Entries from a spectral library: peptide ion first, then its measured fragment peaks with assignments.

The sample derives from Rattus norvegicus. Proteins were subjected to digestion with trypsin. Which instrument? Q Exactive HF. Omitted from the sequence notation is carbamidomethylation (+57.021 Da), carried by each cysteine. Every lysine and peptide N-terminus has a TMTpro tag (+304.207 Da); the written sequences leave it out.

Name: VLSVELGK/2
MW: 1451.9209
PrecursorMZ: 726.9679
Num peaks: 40
110.0712 15
120.0807 4
156.1657 4
160.1791 5
230.1702 9
233.1802 6
305.2144 13 whole tag
376.2879 11 a1
404.2828 29 b1
418.2985 3
451.3199 12 y1
508.3414 19 y2
517.3669 13 b2
604.3990 15 b3
621.4257 14 y3
685.4570 5 b4-H2O
703.4676 9 b4
750.4684 15 y4
832.5097 26 b5
849.5363 8 y5
936.5685 14 y6
945.5945 13 b6
1002.6180 4 b7
1049.6530 19 y7
1139.6960 6
1148.7222 5
1220.7559 4
1223.7661 4
1228.7183 3
1263.7673 4
1273.7782 6
1277.7878 4
1291.7913 70
1295.8036 56
1299.7557 10
1398.8246 7
1452.9283 100 precursor
1545.8940 3
1602.9135 8
1673.9501 6
ID confidence: 99%

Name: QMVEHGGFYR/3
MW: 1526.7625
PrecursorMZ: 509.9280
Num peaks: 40
110.0712 100 H immonium
120.0807 8 F immonium
136.0756 15 Y immonium
158.0923 6 y1-NH3
175.1188 18 y1
195.0875 5 internal HG
221.1032 5
230.1701 8
305.2144 16 whole tag
321.1557 8 y2-NH3
322.2409 5
323.2248 12
388.2877 6
405.2777 5 a1
433.2728 53 b1
451.3197 16
536.3182 7 a2
542.2720 12 y4
564.3133 46 b2
599.2934 72 y5
635.3871 6 a3
663.3818 21 b3
677.4197 5
736.3522 53 y6
792.4240 21 b4
847.3819 10 y7-H2O
865.3945 28 y7
964.4625 13 y8
1095.5037 17 y9
1190.7035 5
1193.5850 7
1206.5979 13
1210.6089 24
1238.6044 7
1349.8406 14
1354.8538 5
1368.7349 32
1415.7883 8
1509.9742 8
1514.8560 11
ID confidence: 99%

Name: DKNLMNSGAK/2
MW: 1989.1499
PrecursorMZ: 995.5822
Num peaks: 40
138.0549 2
230.1702 5
232.1768 2
233.1802 3
305.2145 3 whole tag
388.2881 2
420.2412 4 b1
451.3199 6 y1
522.3572 2 y2
579.3782 4 y3
666.4106 4 y4
780.4532 5 y5
852.5424 2 b2
911.4938 4 y6
946.5295 2
966.5864 6 b3
1024.5780 3 y7
1051.6746 2 a4
1079.6702 6 b4
1138.6215 3 y8
1194.7408 2
1210.7109 6 b5
1324.7550 6 b6
1410.7875 9
1468.8077 3 b8
1525.8149 2
1539.8450 5 b9
1570.9229 8 y9
1602.8696 2
1685.9481 4
1757.9865 4
1760.9929 3
1797.9915 2
1811.9977 6
1815.0068 10
1829.0200 32
1832.0295 47
1860.0177 3
1972.1346 11
1989.1544 100
ID confidence: 99%